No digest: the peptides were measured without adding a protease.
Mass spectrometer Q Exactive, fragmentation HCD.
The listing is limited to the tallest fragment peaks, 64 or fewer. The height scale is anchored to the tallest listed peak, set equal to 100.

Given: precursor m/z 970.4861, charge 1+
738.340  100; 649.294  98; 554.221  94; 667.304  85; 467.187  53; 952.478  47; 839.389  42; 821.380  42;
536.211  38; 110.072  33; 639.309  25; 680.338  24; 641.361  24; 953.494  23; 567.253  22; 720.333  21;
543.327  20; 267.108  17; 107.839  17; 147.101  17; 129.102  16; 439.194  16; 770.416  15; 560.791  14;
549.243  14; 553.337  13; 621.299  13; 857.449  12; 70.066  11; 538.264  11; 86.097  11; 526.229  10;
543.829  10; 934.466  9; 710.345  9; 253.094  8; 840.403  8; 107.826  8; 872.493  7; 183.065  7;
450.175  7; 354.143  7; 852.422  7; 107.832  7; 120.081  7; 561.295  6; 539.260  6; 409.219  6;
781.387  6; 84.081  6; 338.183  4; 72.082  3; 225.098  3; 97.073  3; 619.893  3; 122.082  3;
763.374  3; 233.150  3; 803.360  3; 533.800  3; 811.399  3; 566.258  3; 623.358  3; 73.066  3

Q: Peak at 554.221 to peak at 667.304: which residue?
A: It works out to 113.083, which fits leucine or isoleucine (L/I) (residue mass 113.084).

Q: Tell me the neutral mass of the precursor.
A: In daltons, 969.479, from (m/z − 1.00728) × 1.

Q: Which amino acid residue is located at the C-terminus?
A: L/I = leucine or isoleucine.

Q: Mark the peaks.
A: 233.150: y2 +TL, 641.361: y6, 467.187: b4, 554.221: b5 +S, 667.304: b6 +I, 738.340: b7 +A, 839.389: b8 +T, 536.211: b5-18, 649.294: b6-18, 720.333: b7-18, 821.380: b8-18, 439.194: a4, 526.229: a5, 639.309: a6, 710.345: a7, 811.399: a8, 952.478: parent-18, 225.098: int. HS, 267.108: int. EH, 338.183: int. HSI, 354.143: int. EHS, 409.219: int. HSIA, 86.097: immonium L/I, 110.072: immonium H

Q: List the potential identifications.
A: AEEHSIATL
Match confidence: 0.99
Alternatives: none found

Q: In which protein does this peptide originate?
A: NudC domain-containing protein 1 (NUDCD1, Q96RS6), residues 175 to 183.